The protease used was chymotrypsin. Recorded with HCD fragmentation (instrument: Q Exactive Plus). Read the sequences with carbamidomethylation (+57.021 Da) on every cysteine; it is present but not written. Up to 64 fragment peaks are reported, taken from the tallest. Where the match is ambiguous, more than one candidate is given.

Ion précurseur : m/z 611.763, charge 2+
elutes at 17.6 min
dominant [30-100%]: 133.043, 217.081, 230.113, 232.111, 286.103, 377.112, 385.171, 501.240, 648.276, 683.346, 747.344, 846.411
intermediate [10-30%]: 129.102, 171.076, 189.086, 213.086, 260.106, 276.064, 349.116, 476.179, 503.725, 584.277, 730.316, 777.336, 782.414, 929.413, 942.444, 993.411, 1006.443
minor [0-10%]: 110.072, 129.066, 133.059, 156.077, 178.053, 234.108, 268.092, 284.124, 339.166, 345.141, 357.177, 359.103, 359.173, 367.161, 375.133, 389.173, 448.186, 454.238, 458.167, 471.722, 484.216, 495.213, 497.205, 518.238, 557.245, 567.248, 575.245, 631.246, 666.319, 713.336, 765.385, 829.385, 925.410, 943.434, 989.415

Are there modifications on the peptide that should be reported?
Reportable modification: yes; oxidation on M6.

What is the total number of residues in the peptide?
10 residues.

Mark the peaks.
133.059 → y1 +N
230.113 → y2 +P
345.141 → y3 +D
501.240 → y4 +R
648.276 → y5 +M[+15.9949]
747.344 → y6 +V
846.411 → y7 +V
1006.443 → y8 +C
503.725 → y8 2+
217.081 → b2 +TD
377.112 → b3 +C
476.179 → b4 +V
575.245 → b5 +V
993.411 → b8 +M[+15.9949]RD
497.205 → b8 2+
213.086 → y2-NH3
484.216 → y4-NH3
584.277 → y5-CH4SO
631.246 → y5-NH3
683.346 → y6-CH4SO
730.316 → y6-NH3
782.414 → y7-CH4SO
829.385 → y7-NH3
942.444 → y8-CH4SO
989.415 → y8-NH3
471.722 → y8-CH4SO 2+
495.213 → y8-NH3 2+
359.103 → b3-H2O
458.167 → b4-H2O
929.413 → b8-CH4SO
189.086 → a2
349.116 → a3
448.186 → a4
232.111 → internal CV-CO
260.106 → internal CV
276.064 → internal DC
359.173 → internal CVV
375.133 → internal DCV
518.238 → internal VM[+15.9949]RD
133.043 → imm C(cam)

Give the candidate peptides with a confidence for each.
TDCVVM[+15.9949]RDPN (prob. 0.99)